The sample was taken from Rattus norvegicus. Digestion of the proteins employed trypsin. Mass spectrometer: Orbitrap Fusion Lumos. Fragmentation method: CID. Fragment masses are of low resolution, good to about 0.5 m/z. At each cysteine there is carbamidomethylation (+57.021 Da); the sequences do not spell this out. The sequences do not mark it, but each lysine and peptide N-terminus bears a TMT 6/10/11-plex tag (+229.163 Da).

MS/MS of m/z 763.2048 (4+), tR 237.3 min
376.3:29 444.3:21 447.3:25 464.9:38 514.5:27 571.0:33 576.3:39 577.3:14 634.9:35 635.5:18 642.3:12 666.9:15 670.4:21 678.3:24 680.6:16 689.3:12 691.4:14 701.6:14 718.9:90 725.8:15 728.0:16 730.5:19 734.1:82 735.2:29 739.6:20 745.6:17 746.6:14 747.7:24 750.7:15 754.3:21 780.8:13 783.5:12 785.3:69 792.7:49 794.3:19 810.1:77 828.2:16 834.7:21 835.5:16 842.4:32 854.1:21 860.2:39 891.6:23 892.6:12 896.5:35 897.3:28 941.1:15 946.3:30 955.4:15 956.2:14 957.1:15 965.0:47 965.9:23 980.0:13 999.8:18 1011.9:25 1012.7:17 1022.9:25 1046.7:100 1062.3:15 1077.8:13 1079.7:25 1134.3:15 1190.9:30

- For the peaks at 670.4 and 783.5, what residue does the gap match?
  The residue mass of leucine or isoleucine (L/I) is 113.1, which matches the gap of 113.1.

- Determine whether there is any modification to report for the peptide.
  No, none.

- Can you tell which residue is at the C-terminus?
  The residue is arginine (R).

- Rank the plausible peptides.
  KVLEVLQLSDALRDDILPELGVR [0.99]

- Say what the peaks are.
  y4+ = 444.3, y6+ = 670.4, y7+ = 783.5, y8+ = 896.5, y13++ = 734.1, y16++ = 891.6, y17++ = 955.4, b4++ = 464.9, b5++ = 514.5, b6++ = 571.0, b7++ = 634.9, b10++ = 792.7, b11++ = 828.2, b15++ = 1077.8, b15+++ = 718.9, b16++ = 1134.3, b17++ = 1190.9, y11++ or b13+++ = 642.3

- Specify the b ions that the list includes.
  b4, b5, b6, b7, b10, b11, b15, b16 and b17.

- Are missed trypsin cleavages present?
  Missed cleavages: 2; C-terminal to K1 and R13.

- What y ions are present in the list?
  y4, y6, y7, y8, y13, y16 and y17.